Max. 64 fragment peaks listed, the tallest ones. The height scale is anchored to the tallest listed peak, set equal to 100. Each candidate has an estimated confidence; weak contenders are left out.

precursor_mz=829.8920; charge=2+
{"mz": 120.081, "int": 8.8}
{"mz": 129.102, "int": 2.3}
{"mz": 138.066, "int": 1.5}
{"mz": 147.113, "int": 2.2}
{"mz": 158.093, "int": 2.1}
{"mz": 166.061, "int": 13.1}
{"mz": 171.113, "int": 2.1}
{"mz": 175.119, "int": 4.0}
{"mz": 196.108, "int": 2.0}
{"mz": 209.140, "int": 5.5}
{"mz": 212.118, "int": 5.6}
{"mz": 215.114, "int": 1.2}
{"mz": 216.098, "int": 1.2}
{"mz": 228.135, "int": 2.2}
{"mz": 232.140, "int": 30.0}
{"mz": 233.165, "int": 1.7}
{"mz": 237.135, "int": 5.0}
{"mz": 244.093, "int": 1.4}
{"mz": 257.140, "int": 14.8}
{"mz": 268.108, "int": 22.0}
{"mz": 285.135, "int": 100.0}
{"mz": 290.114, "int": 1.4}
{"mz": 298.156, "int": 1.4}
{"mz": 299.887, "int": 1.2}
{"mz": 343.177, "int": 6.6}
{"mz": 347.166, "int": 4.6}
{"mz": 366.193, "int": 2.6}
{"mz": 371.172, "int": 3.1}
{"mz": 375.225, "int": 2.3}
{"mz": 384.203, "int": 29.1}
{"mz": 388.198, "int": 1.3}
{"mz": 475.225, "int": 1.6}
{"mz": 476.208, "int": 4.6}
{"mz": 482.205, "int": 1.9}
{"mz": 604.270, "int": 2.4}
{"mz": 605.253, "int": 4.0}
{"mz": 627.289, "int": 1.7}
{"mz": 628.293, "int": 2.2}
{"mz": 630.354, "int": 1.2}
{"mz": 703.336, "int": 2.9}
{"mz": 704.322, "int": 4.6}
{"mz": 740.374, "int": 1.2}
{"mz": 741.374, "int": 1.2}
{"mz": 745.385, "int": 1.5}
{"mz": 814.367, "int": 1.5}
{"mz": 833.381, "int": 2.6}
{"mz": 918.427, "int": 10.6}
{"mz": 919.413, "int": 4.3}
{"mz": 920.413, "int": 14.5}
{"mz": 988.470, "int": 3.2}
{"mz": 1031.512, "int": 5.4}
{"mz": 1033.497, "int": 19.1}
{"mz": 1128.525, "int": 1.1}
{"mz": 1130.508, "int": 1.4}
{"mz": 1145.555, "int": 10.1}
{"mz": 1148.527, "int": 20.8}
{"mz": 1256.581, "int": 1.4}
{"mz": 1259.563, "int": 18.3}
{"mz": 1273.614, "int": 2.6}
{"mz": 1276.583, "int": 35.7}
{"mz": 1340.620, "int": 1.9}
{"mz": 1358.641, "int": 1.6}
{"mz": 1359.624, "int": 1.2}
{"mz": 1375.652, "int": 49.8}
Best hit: FHVQ[+0.9840]NLSQVEQDGR picked at isotope +1
Est. probability: 0.90
Close rivals: nothing close
Mods: deamidation on Q4; Monoisotopic mass: 1656.7856 Da
Identified fragments:
{"mz": 120.081, "int": 8.8} immonium F
{"mz": 129.102, "int": 2.3} ?
{"mz": 138.066, "int": 1.5} ?
{"mz": 147.113, "int": 2.2} ?
{"mz": 158.093, "int": 2.1} y1-NH3
{"mz": 166.061, "int": 13.1} ?
{"mz": 171.113, "int": 2.1} ?
{"mz": 175.119, "int": 4.0} y1
{"mz": 196.108, "int": 2.0} ?
{"mz": 209.140, "int": 5.5} int. HV-CO
{"mz": 212.118, "int": 5.6} ?
{"mz": 215.114, "int": 1.2} y2-NH3
{"mz": 216.098, "int": 1.2} int. SQ
{"mz": 228.135, "int": 2.2} int. NL
{"mz": 232.140, "int": 30.0} y2
{"mz": 233.165, "int": 1.7} ?
{"mz": 237.135, "int": 5.0} int. HV
{"mz": 244.093, "int": 1.4} int. Q[+0.9840]N
{"mz": 257.140, "int": 14.8} a2
{"mz": 268.108, "int": 22.0} ?
{"mz": 285.135, "int": 100.0} b2
{"mz": 290.114, "int": 1.4} ?
{"mz": 298.156, "int": 1.4} ?
{"mz": 299.887, "int": 1.2} ?
{"mz": 343.177, "int": 6.6} ?
{"mz": 347.166, "int": 4.6} y3
{"mz": 366.193, "int": 2.6} b3-H2O
{"mz": 371.172, "int": 3.1} ?
{"mz": 375.225, "int": 2.3} ?
{"mz": 384.203, "int": 29.1} b3
{"mz": 388.198, "int": 1.3} ?
{"mz": 475.225, "int": 1.6} y4
{"mz": 476.208, "int": 4.6} ?
{"mz": 482.205, "int": 1.9} ?
{"mz": 604.270, "int": 2.4} y5
{"mz": 605.253, "int": 4.0} ?
{"mz": 627.289, "int": 1.7} b5
{"mz": 628.293, "int": 2.2} b5 isotope
{"mz": 630.354, "int": 1.2} ?
{"mz": 703.336, "int": 2.9} y6
{"mz": 704.322, "int": 4.6} ?
{"mz": 740.374, "int": 1.2} b6
{"mz": 741.374, "int": 1.2} b6 isotope
{"mz": 745.385, "int": 1.5} ?
{"mz": 814.367, "int": 1.5} y7-NH3
{"mz": 833.381, "int": 2.6} ?
{"mz": 918.427, "int": 10.6} y8
{"mz": 919.413, "int": 4.3} ?
{"mz": 920.413, "int": 14.5} ?
{"mz": 988.470, "int": 3.2} ?
{"mz": 1031.512, "int": 5.4} y9
{"mz": 1033.497, "int": 19.1} ?
{"mz": 1128.525, "int": 1.1} y10-NH3
{"mz": 1130.508, "int": 1.4} ?
{"mz": 1145.555, "int": 10.1} y10
{"mz": 1148.527, "int": 20.8} ?
{"mz": 1256.581, "int": 1.4} y11-H2O
{"mz": 1259.563, "int": 18.3} ?
{"mz": 1273.614, "int": 2.6} ?
{"mz": 1276.583, "int": 35.7} ?
{"mz": 1340.620, "int": 1.9} ?
{"mz": 1358.641, "int": 1.6} ?
{"mz": 1359.624, "int": 1.2} ?
{"mz": 1375.652, "int": 49.8} ?

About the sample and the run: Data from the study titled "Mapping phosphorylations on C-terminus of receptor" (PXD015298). The study maps phosphorylation sites on the C-terminal tail of the engineered receptor β2V2R, a GPCR in complex with beta-arrestin, produced in insect cells. Gel bands of the receptor were digested and analysed to find the phosphorylation states of C-terminal peptides. Experimental condition: organism: Spodoptera frugiperda; extract: in-gel tryptic digest. Peptides were generated by digestion with trypsin. Mass spectrometer used: Q Exactive HF. Charge deconvolution was applied to those fragments whose charge was readable.